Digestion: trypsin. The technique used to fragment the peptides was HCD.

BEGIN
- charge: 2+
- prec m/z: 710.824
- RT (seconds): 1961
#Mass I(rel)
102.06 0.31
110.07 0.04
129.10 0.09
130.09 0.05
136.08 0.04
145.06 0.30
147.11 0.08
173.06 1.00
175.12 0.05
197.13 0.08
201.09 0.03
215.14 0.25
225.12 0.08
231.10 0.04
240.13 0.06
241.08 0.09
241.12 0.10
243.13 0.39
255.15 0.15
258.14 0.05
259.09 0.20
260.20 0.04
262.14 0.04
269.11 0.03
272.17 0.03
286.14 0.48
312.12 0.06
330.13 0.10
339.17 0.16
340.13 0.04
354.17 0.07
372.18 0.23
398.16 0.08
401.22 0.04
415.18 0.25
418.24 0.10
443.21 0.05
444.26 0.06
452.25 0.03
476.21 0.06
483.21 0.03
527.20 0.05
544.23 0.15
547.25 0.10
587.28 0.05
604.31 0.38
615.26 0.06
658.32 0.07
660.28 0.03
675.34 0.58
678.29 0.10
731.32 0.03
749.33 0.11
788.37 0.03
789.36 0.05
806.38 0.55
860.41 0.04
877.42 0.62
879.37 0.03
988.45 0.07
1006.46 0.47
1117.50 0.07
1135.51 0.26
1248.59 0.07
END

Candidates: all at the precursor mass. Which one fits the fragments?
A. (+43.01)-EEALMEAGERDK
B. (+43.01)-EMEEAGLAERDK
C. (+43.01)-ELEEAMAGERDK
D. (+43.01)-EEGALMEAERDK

Answer: C ((+43.01)-ELEEAMAGERDK). The counts of b and y ions that match are 7 for A, 5 for B, 15 for C and 5 for D.

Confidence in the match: confident
Matched peaks: 102.06 immonium E, 129.10 y1-H2O, 130.09 y1-NH3, 145.06 a1, 147.11 y1, 173.06 b1, 201.09 EA internal, 215.14 LE-CO internal, 225.12 LE-H2O internal, 231.10 EE-CO internal, 241.08 EE-H2O internal, 243.13 LE internal, 258.14 a2, 259.09 EE internal, 262.14 y2, 286.14 b2, 312.12 EEA-H2O internal, 330.13 EEA internal, 354.17 LEE-H2O internal, 372.18 LEE internal, 401.22 y3-NH3, 415.18 b3, 418.24 y3, 443.21 LEEA internal, 544.23 b4, 587.28 y5-NH3, 604.31 y5, 615.26 b5, 658.32 y6-NH3, 675.34 y6, 788.37 y7-H2O, 789.36 y7-NH3, 806.38 y7, 877.42 y8, 988.45 y9-H2O, 1006.46 y9, 1117.50 y10-H2O, 1135.51 y10, 1248.59 y11